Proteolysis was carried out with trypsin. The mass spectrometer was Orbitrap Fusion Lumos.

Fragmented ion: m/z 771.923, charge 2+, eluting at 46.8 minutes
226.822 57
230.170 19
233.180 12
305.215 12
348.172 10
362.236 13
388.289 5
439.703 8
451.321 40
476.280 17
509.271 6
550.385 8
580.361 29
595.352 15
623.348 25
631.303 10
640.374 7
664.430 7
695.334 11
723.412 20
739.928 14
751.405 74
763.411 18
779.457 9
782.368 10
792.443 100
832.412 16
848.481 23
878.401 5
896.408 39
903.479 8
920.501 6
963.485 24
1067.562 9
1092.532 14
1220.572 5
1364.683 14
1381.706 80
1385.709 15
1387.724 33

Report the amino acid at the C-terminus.
It is lysine (K).

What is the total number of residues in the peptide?
8 residues long.

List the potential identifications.
(+304.21)-GNFQPDEK(+304.21) (99%)

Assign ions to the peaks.
792.44: y4
751.41: b4
451.32: y1
580.36: y2
623.35: b3
963.49: b6
723.41: a4
763.41: prec-NH3^2
476.28: b2
595.35: a3
1092.53: b7
362.24: b1
305.22: tag ion
1067.56: y6
903.48: y5-NH3
920.50: y5

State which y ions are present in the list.
y1, y2, y4, y5 and y6.

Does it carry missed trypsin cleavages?
There are none.